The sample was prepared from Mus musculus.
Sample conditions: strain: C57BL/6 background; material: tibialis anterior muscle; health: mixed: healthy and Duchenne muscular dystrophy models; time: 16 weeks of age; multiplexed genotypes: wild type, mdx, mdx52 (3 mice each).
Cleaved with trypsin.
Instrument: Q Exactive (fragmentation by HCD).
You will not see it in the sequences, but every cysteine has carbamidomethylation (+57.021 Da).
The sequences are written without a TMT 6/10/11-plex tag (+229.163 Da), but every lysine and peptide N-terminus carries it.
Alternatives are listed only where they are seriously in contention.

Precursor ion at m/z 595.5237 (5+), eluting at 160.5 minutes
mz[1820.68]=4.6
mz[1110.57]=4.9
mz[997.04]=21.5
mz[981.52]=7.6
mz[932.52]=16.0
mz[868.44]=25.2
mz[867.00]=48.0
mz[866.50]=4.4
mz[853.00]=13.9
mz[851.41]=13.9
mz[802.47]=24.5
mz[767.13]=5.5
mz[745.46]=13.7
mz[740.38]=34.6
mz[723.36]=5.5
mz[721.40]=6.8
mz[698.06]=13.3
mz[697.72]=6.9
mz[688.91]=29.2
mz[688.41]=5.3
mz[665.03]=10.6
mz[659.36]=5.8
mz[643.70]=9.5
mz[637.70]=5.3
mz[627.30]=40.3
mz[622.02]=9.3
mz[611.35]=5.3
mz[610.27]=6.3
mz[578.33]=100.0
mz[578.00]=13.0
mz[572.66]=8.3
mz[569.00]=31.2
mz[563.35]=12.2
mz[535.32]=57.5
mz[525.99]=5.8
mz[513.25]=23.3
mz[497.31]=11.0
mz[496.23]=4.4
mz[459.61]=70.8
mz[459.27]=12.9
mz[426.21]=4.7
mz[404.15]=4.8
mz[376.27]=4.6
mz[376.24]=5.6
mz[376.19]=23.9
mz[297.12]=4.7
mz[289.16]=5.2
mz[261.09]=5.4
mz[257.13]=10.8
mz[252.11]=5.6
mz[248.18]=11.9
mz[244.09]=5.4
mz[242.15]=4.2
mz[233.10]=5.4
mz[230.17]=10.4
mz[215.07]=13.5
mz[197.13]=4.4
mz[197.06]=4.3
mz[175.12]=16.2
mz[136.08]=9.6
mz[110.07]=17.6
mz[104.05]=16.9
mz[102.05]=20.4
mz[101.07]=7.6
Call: KKMEGDLNEMEIQLNHSNR
Estimated probability: 0.99
Modifications: only the fixed ones | Error: +1.4 ppm | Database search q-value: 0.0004 | Residues whose order the peaks leave open: K1-D6
Peaks accounted for:
mz[1820.68]=4.6 = ?
mz[1110.57]=4.9 = y9
mz[997.04]=21.5 = b11^2
mz[981.52]=7.6 = y8
mz[932.52]=16.0 = b10^2
mz[868.44]=25.2 = y7
mz[867.00]=48.0 = b9^2
mz[866.50]=4.4 = ?
mz[853.00]=13.9 = ?
mz[851.41]=13.9 = y7-NH3
mz[802.47]=24.5 = b8^2
mz[767.13]=5.5 = ?
mz[745.46]=13.7 = b7^2
mz[740.38]=34.6 = y6
mz[723.36]=5.5 = ?
mz[721.40]=6.8 = ?
mz[698.06]=13.3 = ?
mz[697.72]=6.9 = ?
mz[688.91]=29.2 = b6^2
mz[688.41]=5.3 = ?
mz[665.03]=10.6 = b11^3
mz[659.36]=5.8 = ?
mz[643.70]=9.5 = ?
mz[637.70]=5.3 = ?
mz[627.30]=40.3 = y5
mz[622.02]=9.3 = b10^3
mz[611.35]=5.3 = ?
mz[610.27]=6.3 = y5-NH3
mz[578.33]=100.0 = b9^3
mz[578.00]=13.0 = ?
mz[572.66]=8.3 = ?
mz[569.00]=31.2 = ?
mz[563.35]=12.2 = ?
mz[535.32]=57.5 = b8^3
mz[525.99]=5.8 = ?
mz[513.25]=23.3 = y4
mz[497.31]=11.0 = b7^3
mz[496.23]=4.4 = y4-NH3
mz[459.61]=70.8 = b6^3
mz[459.27]=12.9 = ?
mz[426.21]=4.7 = y7-NH3^2
mz[404.15]=4.8 = ?
mz[376.27]=4.6 = ?
mz[376.24]=5.6 = ?
mz[376.19]=23.9 = y3
mz[297.12]=4.7 = ?
mz[289.16]=5.2 = y2
mz[261.09]=5.4 = int. ME
mz[257.13]=10.8 = y4^2
mz[252.11]=5.6 = int. NH
mz[248.18]=11.9 = ?
mz[244.09]=5.4 = int. NE
mz[242.15]=4.2 = int. IQ
mz[233.10]=5.4 = int. ME-CO
mz[230.17]=10.4 = tag ion
mz[215.07]=13.5 = ?
mz[197.13]=4.4 = ?
mz[197.06]=4.3 = ?
mz[175.12]=16.2 = y1
mz[136.08]=9.6 = ?
mz[110.07]=17.6 = imm(H)
mz[104.05]=16.9 = imm(M)
mz[102.05]=20.4 = imm(E)
mz[101.07]=7.6 = imm(Q)